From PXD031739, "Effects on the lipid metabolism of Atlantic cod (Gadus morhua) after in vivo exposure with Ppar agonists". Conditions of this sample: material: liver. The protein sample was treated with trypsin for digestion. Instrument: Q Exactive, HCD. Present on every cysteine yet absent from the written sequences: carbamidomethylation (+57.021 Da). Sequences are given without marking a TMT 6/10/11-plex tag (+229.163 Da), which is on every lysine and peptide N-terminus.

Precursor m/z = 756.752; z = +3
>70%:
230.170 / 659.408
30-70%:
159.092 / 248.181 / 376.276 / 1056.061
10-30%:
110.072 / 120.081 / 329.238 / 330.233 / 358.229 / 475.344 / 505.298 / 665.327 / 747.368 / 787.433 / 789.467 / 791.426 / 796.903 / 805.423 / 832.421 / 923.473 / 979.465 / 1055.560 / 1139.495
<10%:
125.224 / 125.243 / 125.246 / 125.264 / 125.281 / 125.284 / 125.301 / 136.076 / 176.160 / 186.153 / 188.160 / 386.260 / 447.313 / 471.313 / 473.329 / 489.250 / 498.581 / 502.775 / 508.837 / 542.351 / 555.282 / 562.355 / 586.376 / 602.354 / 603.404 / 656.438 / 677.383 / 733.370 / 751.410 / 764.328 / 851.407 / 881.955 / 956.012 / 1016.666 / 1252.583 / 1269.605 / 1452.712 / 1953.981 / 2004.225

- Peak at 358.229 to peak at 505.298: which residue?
  A gap of 147.069 fits phenylalanine (F), residue mass 147.068.

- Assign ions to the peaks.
  120.081 imm. F | 159.092 imm. W | 230.170 cleaved tag | 330.233 a1 | 358.229 b1 | 376.276 y1 | 505.298 b2 | 508.837 y4(2+) | 562.355 y2 | 659.408 y3 | 665.327 b3 | 796.903 b8-NH3(2+) | 805.423 b8(2+) | 851.407 b4 | 956.012 y10(2+) | 979.465 b5 | 1016.666 y4 | 1139.495 b6 | 1252.583 b7

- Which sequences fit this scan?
  QFCWQCLKPWK
Conf.: 99%

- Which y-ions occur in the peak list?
  y1, y2, y3, y4 and y10.

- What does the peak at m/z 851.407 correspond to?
  The ion b4 accounts for m/z 851.407: the first 4 residues (QFCW), charge 1+.

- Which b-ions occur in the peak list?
  b1, b2, b3, b4, b5, b6, b7 and b8.

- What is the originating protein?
  Probable E3 ubiquitin-protein ligase ARI7 (LOC115538271, A0A8C5BIK4), residues 152 to 162.